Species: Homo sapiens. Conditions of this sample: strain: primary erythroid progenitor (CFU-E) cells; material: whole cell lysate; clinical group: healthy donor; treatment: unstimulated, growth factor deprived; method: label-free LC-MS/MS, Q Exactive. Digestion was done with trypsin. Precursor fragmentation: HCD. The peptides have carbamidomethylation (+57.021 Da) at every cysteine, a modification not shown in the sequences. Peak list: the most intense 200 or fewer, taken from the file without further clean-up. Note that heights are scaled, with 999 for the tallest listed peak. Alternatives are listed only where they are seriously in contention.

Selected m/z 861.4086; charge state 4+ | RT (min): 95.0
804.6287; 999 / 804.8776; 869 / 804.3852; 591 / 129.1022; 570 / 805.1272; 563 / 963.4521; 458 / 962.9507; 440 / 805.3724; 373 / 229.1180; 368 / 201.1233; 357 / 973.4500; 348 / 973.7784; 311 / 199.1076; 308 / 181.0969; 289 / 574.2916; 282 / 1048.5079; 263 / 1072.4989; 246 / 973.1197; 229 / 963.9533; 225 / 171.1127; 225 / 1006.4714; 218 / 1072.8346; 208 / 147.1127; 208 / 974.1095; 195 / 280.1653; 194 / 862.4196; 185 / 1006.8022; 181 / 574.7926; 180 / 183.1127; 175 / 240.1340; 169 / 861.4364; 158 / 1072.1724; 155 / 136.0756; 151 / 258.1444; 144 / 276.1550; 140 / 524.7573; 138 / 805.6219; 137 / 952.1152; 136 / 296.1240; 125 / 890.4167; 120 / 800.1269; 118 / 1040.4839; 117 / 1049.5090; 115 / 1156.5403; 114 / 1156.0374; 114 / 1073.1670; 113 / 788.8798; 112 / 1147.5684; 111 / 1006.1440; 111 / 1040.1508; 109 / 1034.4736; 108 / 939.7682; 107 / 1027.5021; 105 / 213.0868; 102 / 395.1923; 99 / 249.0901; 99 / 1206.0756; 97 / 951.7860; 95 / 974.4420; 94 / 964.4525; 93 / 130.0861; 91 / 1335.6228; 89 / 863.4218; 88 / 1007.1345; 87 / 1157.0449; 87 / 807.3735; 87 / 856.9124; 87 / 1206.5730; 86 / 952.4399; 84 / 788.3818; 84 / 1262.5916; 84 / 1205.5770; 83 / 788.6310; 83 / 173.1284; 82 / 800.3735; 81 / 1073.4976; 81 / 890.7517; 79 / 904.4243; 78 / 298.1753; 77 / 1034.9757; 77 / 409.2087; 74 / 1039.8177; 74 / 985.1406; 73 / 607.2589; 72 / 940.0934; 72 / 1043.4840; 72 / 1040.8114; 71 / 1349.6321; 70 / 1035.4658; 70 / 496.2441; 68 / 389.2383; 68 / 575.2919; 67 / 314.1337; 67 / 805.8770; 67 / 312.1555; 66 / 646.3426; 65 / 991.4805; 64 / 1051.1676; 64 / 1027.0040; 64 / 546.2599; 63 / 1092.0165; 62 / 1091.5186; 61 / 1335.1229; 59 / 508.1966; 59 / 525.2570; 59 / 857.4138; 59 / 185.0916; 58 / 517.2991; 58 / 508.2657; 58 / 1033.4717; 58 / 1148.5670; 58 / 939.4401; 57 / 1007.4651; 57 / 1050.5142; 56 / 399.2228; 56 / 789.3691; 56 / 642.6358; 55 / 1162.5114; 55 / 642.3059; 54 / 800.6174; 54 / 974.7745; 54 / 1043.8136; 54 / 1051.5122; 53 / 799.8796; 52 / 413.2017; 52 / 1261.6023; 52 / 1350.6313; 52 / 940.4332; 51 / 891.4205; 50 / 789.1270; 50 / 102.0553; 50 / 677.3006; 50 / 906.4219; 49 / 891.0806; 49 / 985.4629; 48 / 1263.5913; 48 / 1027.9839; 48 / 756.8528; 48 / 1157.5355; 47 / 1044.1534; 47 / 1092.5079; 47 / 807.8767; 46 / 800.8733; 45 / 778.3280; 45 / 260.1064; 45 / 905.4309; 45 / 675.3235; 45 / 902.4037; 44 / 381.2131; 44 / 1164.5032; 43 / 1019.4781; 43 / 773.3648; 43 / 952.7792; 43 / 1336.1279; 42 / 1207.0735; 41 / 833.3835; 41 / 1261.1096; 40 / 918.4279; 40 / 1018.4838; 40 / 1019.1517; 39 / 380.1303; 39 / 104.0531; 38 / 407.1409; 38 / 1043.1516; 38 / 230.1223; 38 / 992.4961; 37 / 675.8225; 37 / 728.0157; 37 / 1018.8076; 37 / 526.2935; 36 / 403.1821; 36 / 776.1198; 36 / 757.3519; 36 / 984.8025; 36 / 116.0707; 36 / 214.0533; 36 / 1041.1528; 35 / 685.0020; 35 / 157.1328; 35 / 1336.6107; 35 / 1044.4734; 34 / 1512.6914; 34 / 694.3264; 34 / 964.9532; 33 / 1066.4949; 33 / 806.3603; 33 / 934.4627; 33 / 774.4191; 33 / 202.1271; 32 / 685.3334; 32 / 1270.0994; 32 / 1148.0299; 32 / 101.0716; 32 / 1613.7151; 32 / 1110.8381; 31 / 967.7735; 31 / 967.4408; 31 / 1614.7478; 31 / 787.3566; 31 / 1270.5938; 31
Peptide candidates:
- IDPTVTM(ox)MQVEEKPDVTYSDVGGCKEQIEK	fairly confident
- IDPTVTMM(ox)QVEEKPDVTYSDVGGCKEQIEK	doubtful
Positional isomers that this scan does not fully resolve.
Modified residues: oxidation on M7
Molecular formula: C145H236N36O54S3
Share of listed intensity explained: 60%
Protein match: 26S proteasome regulatory subunit 7 (PSMC2, P35998)
Identified fragments, taking the likeliest candidate:
Imm-Q	101.0716
Imm-E	102.0553
Imm-M	104.0531
y1-H2O+	129.1022
y1-NH3+	130.0861
Imm-Y	136.0756
y1+	147.1127
internal PT-CO	171.1127
internal PT-H2O	181.0969
internal DP-CO	185.0916
internal PT	199.1076
a2+	201.1233
a2+ M+1	202.1271
internal DP	213.0868
b2+	229.1180
b2+ M+1	230.1223
internal TM(ox)	249.0901
y2-H2O+	258.1444
internal MQ	260.1064
y2+	276.1550
internal DPT-H2O	296.1240
a3+	298.1753
y7+++	312.1555
internal DPT	314.1337
internal TM(ox)M	380.1303
y3+	389.2383
internal PTVT	399.2228
internal M(ox)MQ	407.1409
b4-H2O+	409.2087
internal DPTV	413.2017
y8++	496.2441
y4+	517.2991
y9++	524.7573
y9++ M+1	525.2570
b5+	526.2935
internal PTVTM(ox)	546.2599
y10++	574.2916
y10++ M+1	574.7926
y10++ M+2	575.2919
y17+++	642.3059
y17+++ M+1	642.6358
y5+	646.3426
y12++	675.3235
y12++ M+1	675.8225
internal PTVTM(ox)M	677.3006
y18+++	685.0020
y18+++ M+1	685.3334
y19+++	728.0157
y13++	756.8528
y13++ M+1	757.3519
b14-NH3++	799.8796
y14++	807.3735
y14++ M+1	807.8767
y15++	856.9124
y15++ M+1	857.4138
y23+++	890.4167
y23+++ M+1	890.7517
y23+++ M+2	891.0806
y23+++ M+3	891.4205
b16-H2O++	906.4219
y7+	934.4627
y24+++	939.4401
y24+++ M+1	939.7682
y17++	962.9507
y17++ M+1	963.4521
y17++ M+2	963.9533
y17++ M+3	964.4525
y25+++	973.1197
y25+++ M+1	973.4500
y25+++ M+2	973.7784
y25+++ M+3	974.1095
y8+	991.4805
y26+++	1006.1440
y26+++ M+1	1006.4714
y26+++ M+2	1006.8022
y26+++ M+3	1007.1345
y18-NH3++	1018.4838
y18++	1027.0040
y18++ M+1	1027.5021
b9+	1033.4717
y27+++	1039.8177
y27+++ M+1	1040.1508
y27+++ M+2	1040.4839
y27+++ M+3	1040.8114
y9+	1048.5079
y9+ M+1	1049.5090
y9+ M+2	1050.5142
y9+ M+3	1051.5122
y28+++	1072.1724
y28+++ M+1	1072.4989
y28+++ M+2	1072.8346
y28+++ M+3	1073.1670
y19++	1091.5186
y19++ M+1	1092.0165
y10+	1147.5684
y10+ M+1	1148.5670
y20++	1156.0374
y20++ M+1	1156.5403
y20++ M+2	1157.0449
y21++	1205.5770
y21++ M+1	1206.0756
y21++ M+2	1206.5730
y21++ M+3	1207.0735
y22-NH3++	1261.1096
y22-NH3++ M+1	1261.6023
y11+	1262.5916
y11+ M+1	1263.5913
y23++	1335.1229
y23++ M+1	1335.6228
y23++ M+2	1336.1279
y12+	1349.6321
y12+ M+1	1350.6313
y13+	1512.6914